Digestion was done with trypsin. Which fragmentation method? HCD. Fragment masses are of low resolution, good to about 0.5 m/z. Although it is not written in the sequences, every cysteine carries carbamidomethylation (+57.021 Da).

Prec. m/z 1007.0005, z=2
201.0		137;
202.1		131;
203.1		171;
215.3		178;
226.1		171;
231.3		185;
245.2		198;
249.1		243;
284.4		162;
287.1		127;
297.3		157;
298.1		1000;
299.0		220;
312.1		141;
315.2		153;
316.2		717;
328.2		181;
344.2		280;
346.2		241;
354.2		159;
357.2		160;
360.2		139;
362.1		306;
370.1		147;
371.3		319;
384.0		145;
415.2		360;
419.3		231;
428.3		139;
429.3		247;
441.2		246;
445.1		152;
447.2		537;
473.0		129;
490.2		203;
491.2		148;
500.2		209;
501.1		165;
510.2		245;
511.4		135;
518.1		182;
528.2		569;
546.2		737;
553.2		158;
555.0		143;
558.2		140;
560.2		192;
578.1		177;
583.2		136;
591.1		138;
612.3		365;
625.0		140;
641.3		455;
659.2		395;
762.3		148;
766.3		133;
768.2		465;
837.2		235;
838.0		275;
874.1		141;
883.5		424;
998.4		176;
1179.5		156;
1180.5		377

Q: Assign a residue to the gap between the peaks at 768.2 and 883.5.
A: Between the peaks lies a gap of 115.3, matching aspartate (D), for which the residue mass is 115.0.

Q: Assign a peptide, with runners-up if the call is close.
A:
1. TTLMVMLPQDDQSGALHR 99%

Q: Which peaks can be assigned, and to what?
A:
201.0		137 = unassigned;
202.1		131 = unassigned;
203.1		171 = b(2)+;
215.3		178 = unassigned;
226.1		171 = unassigned;
231.3		185 = unassigned;
245.2		198 = unassigned;
249.1		243 = unassigned;
284.4		162 = unassigned;
287.1		127 = unassigned;
297.3		157 = unassigned;
298.1		1000 = b(3)-H2O+;
299.0		220 = unassigned;
312.1		141 = y(2)+;
315.2		153 = unassigned;
316.2		717 = b(3)+;
328.2		181 = unassigned;
344.2		280 = unassigned;
346.2		241 = unassigned;
354.2		159 = unassigned;
357.2		160 = unassigned;
360.2		139 = unassigned;
362.1		306 = unassigned;
370.1		147 = unassigned;
371.3		319 = unassigned;
384.0		145 = unassigned;
415.2		360 = unassigned;
419.3		231 = a(4)+;
428.3		139 = unassigned;
429.3		247 = b(4)-H2O+;
441.2		246 = unassigned;
445.1		152 = unassigned;
447.2		537 = b(4)+;
473.0		129 = unassigned;
490.2		203 = unassigned;
491.2		148 = unassigned;
500.2		209 = unassigned;
501.1		165 = unassigned;
510.2		245 = unassigned;
511.4		135 = unassigned;
518.1		182 = unassigned;
528.2		569 = b(5)-H2O+;
546.2		737 = b(5)+;
553.2		158 = y(5)+;
555.0		143 = unassigned;
558.2		140 = unassigned;
560.2		192 = unassigned;
578.1		177 = unassigned;
583.2		136 = unassigned;
591.1		138 = unassigned;
612.3		365 = y(11)++;
625.0		140 = unassigned;
641.3		455 = unassigned;
659.2		395 = b(6)-H2O+;
762.3		148 = unassigned;
766.3		133 = unassigned;
768.2		465 = y(7)+;
837.2		235 = unassigned;
838.0		275 = unassigned;
874.1		141 = unassigned;
883.5		424 = y(8)+;
998.4		176 = unassigned;
1179.5		156 = unassigned;
1180.5		377 = unassigned